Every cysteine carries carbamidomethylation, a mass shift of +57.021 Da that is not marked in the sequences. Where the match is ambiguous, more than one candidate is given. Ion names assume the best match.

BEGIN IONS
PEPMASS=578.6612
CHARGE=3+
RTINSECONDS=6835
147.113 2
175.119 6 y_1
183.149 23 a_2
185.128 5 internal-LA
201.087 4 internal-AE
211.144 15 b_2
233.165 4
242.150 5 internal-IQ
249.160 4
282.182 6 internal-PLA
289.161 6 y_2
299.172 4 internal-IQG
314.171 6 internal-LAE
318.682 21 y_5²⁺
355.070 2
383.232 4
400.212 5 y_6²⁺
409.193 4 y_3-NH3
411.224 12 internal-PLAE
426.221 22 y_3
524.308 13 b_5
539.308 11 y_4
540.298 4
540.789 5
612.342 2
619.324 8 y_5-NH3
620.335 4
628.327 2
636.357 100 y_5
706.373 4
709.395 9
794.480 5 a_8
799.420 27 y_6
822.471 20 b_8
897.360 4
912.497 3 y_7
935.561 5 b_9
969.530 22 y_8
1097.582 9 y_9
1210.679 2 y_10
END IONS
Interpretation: LPLAEIQGLYPIHNR (very strong)
Elemental formula: C80H128N22O21
Error: -0.4 ppm
Bond coverage: 11 of 14
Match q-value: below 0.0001
From protein: Lipoprotein (B9G79_03730, A0A1Z3N5Q1)
Measured neutral mass: 1732.962 Da
Stretches of unproven order: L1-P2, L3-E5

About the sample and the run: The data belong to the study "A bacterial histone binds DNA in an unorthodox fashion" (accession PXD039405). The sample: organism: Bdellovibrio bacteriovorus; material: cells; extract: whole cell extract; method: Q Exactive, HCD, 120 min gradient. Protein digestion was performed with trypsin. Precursor fragmentation: HCD.